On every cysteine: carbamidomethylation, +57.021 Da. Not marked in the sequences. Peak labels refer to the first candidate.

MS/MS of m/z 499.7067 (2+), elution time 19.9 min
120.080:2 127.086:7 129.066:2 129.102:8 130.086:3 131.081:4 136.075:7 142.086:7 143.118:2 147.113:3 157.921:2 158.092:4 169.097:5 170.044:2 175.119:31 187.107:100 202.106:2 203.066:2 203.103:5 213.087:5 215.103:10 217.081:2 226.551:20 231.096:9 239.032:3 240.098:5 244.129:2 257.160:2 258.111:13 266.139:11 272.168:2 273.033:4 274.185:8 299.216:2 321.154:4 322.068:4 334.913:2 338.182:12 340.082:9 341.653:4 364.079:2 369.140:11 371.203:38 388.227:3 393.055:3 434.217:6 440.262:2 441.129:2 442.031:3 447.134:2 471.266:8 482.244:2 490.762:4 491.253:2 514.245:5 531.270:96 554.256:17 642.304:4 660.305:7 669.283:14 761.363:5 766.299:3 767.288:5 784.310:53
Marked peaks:
- 175.12: y1
- 338.18: y2
- 554.26: y4
- 669.28: y5
- 784.31: y6
- 215.10: b2
- 158.09: y1-NH3
- 321.15: y2-NH3
- 766.30: y6-H2O
- 767.29: y6-NH3
- 187.11: a2
- 203.07: internal DS
- 217.08: internal SE
- 447.13: internal DDSE
- 136.08: Y immonium
Interpretation: DVDDSEYR
How sure: confident, 99%
Theoretical neutral mass: 997.3989 Da
Precursor error: -0.0 ppm
Explained intensity: 43%
Cleavages seen: 5 of 7
From protein: L-lysine 2,3-aminomutase (ablA, A0ABX5QU99)
Organism: Fervidobacterium changbaicum
Order not shown by the fragments: D1-V2, S5-E6

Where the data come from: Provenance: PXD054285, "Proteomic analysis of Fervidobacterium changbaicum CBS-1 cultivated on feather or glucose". The specimen is from Fervidobacterium changbaicum. Experimental condition: strain: CBS-1; genome: CP026721. Proteins were cut into peptides with trypsin. Note that the instrument was Orbitrap Exploris 480.